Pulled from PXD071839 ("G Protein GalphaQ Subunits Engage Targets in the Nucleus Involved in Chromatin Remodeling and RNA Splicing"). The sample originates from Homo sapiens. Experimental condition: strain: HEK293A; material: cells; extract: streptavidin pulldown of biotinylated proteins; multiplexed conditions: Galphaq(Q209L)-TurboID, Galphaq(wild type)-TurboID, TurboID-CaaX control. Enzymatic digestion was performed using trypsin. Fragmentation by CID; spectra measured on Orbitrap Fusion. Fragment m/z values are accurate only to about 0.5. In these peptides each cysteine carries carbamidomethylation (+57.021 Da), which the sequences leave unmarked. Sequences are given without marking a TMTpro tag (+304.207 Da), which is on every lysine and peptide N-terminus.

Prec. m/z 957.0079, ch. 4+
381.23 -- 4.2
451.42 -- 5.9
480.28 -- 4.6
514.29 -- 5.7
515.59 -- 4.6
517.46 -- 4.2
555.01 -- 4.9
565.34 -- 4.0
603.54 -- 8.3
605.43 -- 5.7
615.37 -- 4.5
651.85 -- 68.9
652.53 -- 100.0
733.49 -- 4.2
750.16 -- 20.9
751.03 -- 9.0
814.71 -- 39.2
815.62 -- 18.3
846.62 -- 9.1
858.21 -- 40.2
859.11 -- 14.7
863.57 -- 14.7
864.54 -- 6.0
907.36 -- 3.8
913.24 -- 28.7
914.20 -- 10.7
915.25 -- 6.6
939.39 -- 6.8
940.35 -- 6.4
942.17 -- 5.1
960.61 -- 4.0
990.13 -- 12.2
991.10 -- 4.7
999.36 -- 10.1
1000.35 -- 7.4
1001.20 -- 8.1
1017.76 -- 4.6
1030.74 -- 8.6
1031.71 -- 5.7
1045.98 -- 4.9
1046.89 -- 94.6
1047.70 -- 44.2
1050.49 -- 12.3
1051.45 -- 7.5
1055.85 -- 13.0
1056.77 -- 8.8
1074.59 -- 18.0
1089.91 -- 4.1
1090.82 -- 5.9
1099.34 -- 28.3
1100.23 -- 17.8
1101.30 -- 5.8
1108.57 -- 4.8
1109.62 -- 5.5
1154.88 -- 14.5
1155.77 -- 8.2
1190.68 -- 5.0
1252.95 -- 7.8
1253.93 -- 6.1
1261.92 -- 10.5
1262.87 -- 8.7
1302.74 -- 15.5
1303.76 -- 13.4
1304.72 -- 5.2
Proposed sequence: LVSELIACEQDYVATLSEPVPPPGPELTPELR at M+1
Confidence: 80%
Lower-ranked matches: LVSELIACEQ[Deamidated]DYVATLSEPVPPPGPELTPELR (5%)
The extra dalton could be deamidation or an isotope peak.
Protein match: Rho guanine nucleotide exchange factor 40 (ARHGEF40, Q8TER5)
Organism: Homo sapiens
Observed mass: 3824.002 Da (M+1 peak)
Marked peaks, taking the likeliest candidate: 514.29 y4 | 615.37 y5 | 1108.57 y10 | 555.01 y10 2+ | 603.54 y11 2+ | 1302.74 y12 | 651.85 y12 2+ | 750.16 y14 2+ | 814.71 y15 2+ | 858.21 y16 2+ | 1050.49 y20 2+ | 517.46 b2 | 733.49 b4 | 846.62 b5 | 1030.74 b7 | 1190.68 b8 | 863.57 b12 2+ | 913.24 b13 2+ | 1055.85 b16 2+ | 1099.34 b17 2+ | 1261.92 b20 2+ | 1046.89 b16-H2O 2+ | 1154.88 b18-H2O 2+ | 1031.71 b7 13C | 1303.76 y12 13C